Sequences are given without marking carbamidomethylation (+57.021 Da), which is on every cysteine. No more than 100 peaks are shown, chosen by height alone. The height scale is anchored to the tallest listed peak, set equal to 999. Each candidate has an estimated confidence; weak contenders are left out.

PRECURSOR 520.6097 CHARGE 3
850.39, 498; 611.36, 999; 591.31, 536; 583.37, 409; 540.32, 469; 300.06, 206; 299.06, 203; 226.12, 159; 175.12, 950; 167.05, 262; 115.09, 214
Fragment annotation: 175.12 y1 +R, 591.31 y5, 850.39 y8 +GSD, 540.32 b5, 611.36 b6 +A, 583.37 a6
Sequence: RQIAAAVGSDTSVER
Confidence in the match: very likely, 90%
PTMs: none; Monoisotopic mass: 1558.8063 Da; Bonds covered: 5 of 14; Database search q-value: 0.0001; Neutral mass: 1558.807 Da; Residues whose order the peaks leave open: R1-A5, G8-D10, T11-E14

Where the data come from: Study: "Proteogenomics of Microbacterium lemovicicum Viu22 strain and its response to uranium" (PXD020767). Organism of origin: Microbacterium sp. LEw-1055. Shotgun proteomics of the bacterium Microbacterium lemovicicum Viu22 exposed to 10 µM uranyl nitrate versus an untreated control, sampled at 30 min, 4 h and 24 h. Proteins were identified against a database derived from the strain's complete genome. Conditions of this sample: strain: Viu22. The digestion used trypsin. Measured on Q Exactive HF.